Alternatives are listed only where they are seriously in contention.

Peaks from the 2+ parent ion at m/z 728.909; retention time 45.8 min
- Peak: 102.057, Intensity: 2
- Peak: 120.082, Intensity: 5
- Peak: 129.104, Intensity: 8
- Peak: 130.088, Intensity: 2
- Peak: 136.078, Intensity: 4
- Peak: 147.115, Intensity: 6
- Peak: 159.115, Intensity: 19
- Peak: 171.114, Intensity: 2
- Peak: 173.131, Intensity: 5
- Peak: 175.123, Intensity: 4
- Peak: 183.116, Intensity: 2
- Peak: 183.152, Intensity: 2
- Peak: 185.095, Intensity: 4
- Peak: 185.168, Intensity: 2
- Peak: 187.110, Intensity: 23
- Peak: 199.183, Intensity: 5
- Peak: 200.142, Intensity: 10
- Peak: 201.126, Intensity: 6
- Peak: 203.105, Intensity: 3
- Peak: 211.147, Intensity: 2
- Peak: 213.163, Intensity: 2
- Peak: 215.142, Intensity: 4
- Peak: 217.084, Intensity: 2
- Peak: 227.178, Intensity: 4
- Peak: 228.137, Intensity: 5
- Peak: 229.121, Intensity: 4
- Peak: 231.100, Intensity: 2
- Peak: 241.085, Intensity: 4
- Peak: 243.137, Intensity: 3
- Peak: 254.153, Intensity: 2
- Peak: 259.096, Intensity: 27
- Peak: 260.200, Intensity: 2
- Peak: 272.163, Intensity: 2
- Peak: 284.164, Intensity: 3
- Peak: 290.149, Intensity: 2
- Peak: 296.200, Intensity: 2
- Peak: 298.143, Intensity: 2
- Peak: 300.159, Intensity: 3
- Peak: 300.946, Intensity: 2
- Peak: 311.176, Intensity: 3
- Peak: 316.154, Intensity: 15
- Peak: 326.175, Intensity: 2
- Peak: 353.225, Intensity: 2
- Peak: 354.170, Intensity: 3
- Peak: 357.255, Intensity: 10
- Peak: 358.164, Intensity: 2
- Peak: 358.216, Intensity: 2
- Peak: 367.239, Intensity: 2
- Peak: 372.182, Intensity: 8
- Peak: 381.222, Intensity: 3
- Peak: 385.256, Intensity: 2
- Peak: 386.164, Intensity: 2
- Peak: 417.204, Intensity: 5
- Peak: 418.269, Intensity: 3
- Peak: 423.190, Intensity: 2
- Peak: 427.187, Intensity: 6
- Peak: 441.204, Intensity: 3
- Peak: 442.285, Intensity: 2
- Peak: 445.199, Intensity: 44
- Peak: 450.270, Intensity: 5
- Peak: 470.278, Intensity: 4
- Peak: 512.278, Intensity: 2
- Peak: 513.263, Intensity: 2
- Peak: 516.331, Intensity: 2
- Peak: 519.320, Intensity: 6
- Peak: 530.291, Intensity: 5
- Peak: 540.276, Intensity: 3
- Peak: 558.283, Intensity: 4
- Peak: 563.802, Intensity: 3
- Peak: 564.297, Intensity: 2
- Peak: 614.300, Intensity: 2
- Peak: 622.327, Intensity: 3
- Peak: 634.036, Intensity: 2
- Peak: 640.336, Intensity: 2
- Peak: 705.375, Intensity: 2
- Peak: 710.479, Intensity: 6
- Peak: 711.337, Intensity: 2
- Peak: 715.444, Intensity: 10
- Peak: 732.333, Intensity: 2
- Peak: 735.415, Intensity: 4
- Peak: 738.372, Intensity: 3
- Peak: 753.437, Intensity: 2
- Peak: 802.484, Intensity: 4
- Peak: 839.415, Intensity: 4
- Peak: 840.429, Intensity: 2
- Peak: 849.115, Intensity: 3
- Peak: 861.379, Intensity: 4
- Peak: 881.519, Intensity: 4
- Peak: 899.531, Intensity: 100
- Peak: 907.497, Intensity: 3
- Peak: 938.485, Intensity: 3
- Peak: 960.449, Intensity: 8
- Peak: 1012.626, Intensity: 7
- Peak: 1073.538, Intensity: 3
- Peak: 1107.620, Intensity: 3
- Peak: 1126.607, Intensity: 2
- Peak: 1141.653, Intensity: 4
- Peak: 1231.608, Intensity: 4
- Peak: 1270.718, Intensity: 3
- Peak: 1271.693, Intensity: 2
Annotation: y1 = 147.115; y2 = 260.200; y4 = 418.269; y5 = 519.320; y7 = 715.444; y8 = 802.484; y9 = 899.531; y9^2 = 450.270; y10 = 1012.626; y11 = 1141.653; b2 = 187.110; b3 = 316.154; b4 = 445.199; b5 = 558.283; b9 = 938.485; y1-H2O = 129.104; y1-NH3 = 130.088; y9-H2O = 881.519; b3-H2O = 298.143; b4-H2O = 427.187; b5-H2O = 540.276; a2 = 159.115; a4 = 417.204; a5 = 530.291; int(VT-CO) = 173.131; int(VT-H2O) = 183.116; int(IP-CO) = 183.152; int(PS) = 185.095; int(VT) = 201.126; int(IP) = 211.147; int(TI) = 215.142; int(VE) = 229.121; int(EE-CO) = 231.100; int(EE-H2O) = 241.085; int(EI) = 243.137; int(GTI-H2O) = 254.153; int(EE) = 259.096; int(GTI) = 272.163; int(SPV) = 284.164; int(EEI-H2O) = 354.170; int(VEE) = 358.164; int(EEI) = 372.182; Imm-E = 102.057
Possible identities:
1) SVEEIPSPVTGTIK (prob. 0.99)
Modifications: none | Molecular formula: C64H109N15O23 | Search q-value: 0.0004 | Protein match: Dihydrolipoamide acetyltransferase component of pyruvate dehydrogenase complex (RAK27_16750, A0AAW9K7Y3) | Organism: Carnobacterium maltaromaticum | Precursor neutral mass: 1455.803 Da | Order not fixed by the main ion series: S1-V2, P8-V9, G11-T12

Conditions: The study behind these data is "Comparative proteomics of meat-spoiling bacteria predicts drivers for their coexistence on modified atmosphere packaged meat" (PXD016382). Conditions of this sample: material: bacterial cells; medium: meat simulation medium; time: exponential growth phase. Proteins were cut into peptides with trypsin. Mass spectrometer Q Exactive HF-X, fragmentation HCD.